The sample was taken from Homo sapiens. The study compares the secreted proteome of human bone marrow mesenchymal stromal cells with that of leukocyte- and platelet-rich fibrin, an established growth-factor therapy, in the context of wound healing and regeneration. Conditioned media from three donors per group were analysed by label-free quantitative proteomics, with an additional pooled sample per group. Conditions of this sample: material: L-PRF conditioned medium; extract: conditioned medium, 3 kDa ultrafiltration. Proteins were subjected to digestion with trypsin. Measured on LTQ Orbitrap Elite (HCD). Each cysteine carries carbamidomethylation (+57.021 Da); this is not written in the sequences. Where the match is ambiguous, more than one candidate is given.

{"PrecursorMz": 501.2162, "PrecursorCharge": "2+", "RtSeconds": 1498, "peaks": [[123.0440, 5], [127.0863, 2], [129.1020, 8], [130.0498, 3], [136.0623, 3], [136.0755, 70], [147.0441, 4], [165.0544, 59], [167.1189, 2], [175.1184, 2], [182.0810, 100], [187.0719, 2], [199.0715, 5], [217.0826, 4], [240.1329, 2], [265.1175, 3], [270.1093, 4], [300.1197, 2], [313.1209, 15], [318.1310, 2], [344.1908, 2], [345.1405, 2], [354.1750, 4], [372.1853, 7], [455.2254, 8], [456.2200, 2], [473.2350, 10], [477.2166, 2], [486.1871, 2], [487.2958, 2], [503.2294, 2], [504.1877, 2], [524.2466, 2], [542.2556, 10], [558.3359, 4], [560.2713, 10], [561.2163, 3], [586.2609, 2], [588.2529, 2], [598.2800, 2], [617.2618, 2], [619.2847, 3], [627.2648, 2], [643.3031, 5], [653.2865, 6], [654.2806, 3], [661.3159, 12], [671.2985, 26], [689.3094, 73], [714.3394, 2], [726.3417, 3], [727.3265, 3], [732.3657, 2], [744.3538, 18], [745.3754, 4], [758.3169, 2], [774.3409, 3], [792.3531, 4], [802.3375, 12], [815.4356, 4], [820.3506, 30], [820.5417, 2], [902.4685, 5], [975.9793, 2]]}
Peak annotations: y1 = 182.0810, y2 = 313.1209, b4 = 372.1853, b5 = 473.2350, b6 = 560.2713, b7 = 689.3094, b8 = 820.3506, b4-H2O = 354.1750, b5-H2O = 455.2254, b6-H2O = 542.2556, b7-H2O = 671.2985, b8-H2O = 802.3375, a4 = 344.1908, a7 = 661.3159, a8 = 792.3531, int. GE = 187.0719, int. SE-H2O = 199.0715, int. SE = 217.0826, int. ETS-H2O = 300.1197, int. ETS = 318.1310, int. GGET = 345.1405, imm Y = 136.0755
Putative peptide: KGGETSEMY (confidence 0.99)
Chemical formula: C41H64N10O17S
Calculated mass: 1000.4172 Da
Share of listed intensity explained: 68%
Backbone bonds with an ion: 5 of 8
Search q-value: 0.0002
Protein match: Fibrinogen beta chain (FGB, P02675)
Measured neutral mass: 1000.418 Da
Order not fixed by the main ion series: K1-E4